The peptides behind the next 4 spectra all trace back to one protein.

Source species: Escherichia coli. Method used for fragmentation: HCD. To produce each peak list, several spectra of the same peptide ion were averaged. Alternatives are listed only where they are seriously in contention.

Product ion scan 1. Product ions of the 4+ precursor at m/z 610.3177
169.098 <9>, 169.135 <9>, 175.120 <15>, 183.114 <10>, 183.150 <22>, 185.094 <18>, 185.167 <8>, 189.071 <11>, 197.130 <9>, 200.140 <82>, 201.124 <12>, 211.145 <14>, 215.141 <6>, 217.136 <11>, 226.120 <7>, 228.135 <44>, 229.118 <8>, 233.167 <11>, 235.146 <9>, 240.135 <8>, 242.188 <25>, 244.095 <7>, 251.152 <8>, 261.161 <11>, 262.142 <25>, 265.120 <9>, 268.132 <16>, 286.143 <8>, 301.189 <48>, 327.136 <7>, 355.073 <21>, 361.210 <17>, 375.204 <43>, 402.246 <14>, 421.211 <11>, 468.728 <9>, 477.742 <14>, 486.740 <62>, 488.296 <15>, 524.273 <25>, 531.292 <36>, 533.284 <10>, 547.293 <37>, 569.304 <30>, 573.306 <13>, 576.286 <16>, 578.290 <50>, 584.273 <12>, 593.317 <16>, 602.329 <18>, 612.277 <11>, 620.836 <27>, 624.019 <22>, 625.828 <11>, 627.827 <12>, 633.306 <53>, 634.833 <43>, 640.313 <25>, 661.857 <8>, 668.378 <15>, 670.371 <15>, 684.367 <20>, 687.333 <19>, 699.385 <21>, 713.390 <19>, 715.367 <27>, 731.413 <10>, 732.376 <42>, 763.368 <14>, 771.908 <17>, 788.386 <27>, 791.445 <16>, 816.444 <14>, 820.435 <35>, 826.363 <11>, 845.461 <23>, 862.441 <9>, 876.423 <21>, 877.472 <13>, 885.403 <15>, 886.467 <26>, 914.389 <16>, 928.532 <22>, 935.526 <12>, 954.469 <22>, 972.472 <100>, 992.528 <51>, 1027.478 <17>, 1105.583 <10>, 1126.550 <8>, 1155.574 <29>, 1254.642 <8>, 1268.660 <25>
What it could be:
  LKTYKDGAYDLVVPSTYYVDK, 0.99
Fragment assignments:
y2 262.14
y3 361.21
y4 524.27
y5 687.33
y6 788.39
y8 972.47
y8^2 486.74
b2 242.19
b10 1155.57
b10^2 578.29
b11 1268.66
b11^2 634.83
b12^2 684.37
y8-H2O 954.47
b6-H2O 731.41
b11-H2O^2 625.83
int(DGA) 244.10
int(PST-H2O) 268.13
int(PST) 286.14
int(PSTYY) 612.28

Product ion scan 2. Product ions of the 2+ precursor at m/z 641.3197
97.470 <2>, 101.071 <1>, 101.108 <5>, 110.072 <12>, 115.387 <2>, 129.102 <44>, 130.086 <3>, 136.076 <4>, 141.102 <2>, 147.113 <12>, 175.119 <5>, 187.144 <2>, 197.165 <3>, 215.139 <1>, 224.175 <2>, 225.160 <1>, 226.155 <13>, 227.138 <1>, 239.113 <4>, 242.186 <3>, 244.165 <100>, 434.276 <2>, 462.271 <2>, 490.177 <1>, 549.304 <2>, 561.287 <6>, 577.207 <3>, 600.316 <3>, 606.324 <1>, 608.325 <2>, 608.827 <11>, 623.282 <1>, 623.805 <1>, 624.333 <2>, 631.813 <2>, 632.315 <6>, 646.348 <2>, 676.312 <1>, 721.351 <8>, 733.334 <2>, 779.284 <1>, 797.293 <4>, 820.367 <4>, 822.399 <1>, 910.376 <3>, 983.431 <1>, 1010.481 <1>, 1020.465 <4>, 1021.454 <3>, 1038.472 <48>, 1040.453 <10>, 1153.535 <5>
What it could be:
  KLGYSGN[+0.9840]TTDPK, 0.99
Fragment assignments:
y1 147.11
y2 244.17
y5 561.29
y6 676.31
y7 733.33
y8 820.37
y9 983.43
y10 1040.45
y11 1153.54
b2 242.19
b4 462.27
b5 549.30
b6 606.32
b7 721.35
b8 822.40
b10 1038.47
y1-H2O 129.10
y1-NH3 130.09
y2-H2O 226.16
y2-NH3 227.14
b2-H2O 224.18
b2-NH3 225.16
b10-H2O 1020.47
b10-NH3 1021.45
a1 101.11
a4 434.28
a10 1010.48
p-H2O^2 632.32
Y immonium 136.08

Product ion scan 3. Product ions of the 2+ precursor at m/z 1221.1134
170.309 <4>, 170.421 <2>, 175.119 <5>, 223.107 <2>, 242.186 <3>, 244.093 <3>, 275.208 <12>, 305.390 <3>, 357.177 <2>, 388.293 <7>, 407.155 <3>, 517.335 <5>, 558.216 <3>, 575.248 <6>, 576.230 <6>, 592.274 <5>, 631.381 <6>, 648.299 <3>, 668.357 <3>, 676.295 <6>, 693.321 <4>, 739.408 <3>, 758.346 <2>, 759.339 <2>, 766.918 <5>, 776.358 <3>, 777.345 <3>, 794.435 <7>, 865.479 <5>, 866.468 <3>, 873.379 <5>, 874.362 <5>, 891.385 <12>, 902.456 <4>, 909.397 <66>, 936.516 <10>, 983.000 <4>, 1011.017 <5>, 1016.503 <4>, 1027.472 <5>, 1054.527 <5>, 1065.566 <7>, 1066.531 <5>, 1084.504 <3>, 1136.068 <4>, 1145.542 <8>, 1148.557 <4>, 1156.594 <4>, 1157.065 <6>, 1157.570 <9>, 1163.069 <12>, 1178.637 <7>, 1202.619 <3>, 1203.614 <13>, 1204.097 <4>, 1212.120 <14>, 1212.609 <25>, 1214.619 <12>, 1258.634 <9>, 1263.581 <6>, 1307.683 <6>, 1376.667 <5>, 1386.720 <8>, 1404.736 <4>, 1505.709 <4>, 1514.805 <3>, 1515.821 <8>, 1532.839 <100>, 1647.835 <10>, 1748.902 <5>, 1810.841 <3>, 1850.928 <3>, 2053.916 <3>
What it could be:
  LGYSGNTTDPKEIEAAYNELKK, 0.99
Fragment assignments:
y2 275.21
y3 388.29
y4 517.34
y5 631.38
y6 794.44
y7 865.48
y8 936.52
y9 1065.57
y10 1178.64
y11 1307.68
y13 1532.84
y13^2 766.92
y15 1748.90
y18^2 1011.02
y19^2 1054.53
y20^2 1136.07
b6 592.27
b7 693.32
b9 909.40
b12 1263.58
b13 1376.67
b14 1505.71
b17 1810.84
b19 2053.92
b19^2 1027.47
y13-H2O 1514.81
y13-NH3 1515.82
b6-NH3 575.25
b7-NH3 676.30
b8-H2O 776.36
b8-NH3 777.35
b9-H2O 891.39
p-H2O^2 1212.12
p-NH3^2 1212.61
int(LK) 242.19
int(NE) 244.09
int(NEL) 357.18
int(YNE) 407.16
int(PKEIEA) 668.36

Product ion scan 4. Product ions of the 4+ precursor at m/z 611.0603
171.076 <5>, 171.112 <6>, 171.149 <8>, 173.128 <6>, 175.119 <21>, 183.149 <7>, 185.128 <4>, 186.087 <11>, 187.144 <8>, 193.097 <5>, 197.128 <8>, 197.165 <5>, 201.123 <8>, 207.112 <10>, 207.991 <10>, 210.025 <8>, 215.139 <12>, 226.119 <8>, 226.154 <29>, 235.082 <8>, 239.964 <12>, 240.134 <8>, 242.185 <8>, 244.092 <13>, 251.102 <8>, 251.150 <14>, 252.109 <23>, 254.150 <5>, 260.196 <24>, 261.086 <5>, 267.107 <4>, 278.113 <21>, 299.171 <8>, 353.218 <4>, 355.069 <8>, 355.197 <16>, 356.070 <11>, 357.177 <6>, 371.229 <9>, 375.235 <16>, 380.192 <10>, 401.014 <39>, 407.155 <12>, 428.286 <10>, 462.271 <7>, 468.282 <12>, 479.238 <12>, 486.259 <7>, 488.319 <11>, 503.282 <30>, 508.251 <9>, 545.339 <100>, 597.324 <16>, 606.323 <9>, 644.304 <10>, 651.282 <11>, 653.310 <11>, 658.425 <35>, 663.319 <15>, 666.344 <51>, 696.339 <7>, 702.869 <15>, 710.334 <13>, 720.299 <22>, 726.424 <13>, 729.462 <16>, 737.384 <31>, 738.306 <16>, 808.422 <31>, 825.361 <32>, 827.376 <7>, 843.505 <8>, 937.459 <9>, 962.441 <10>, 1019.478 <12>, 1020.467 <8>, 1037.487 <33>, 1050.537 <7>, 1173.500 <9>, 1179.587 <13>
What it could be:
  KLGYSGNTTDPKEIEAAYNELK, 0.99
Fragment assignments:
y2 260.20
y4 503.28
y5 666.34
y6 737.38
y7 808.42
y8 937.46
y9 1050.54
y10 1179.59
y12^2 702.87
b2 242.19
b4 462.27
b6 606.32
b10 1037.49
b13^2 696.34
y3-H2O 371.23
y4-NH3 486.26
b10-H2O 1019.48
b10-NH3 1020.47
int(PKE) 355.20
int(NEL) 357.18
int(YNE) 407.16
int(PKEI) 468.28
int(PKEIE) 597.32

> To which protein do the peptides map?
Spermidine/putrescine-binding periplasmic protein (potD, P0AFK9).

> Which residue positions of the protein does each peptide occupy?
LKTYKDGAYDLVVPSTYYVDK (69-89), KLGYSGNTTDPK (179-190), KLGYSGNTTDPKEIEAAYNELK (179-200), LGYSGNTTDPKEIEAAYNELKK (180-201).

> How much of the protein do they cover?
44 of 348 residues; coverage 13%.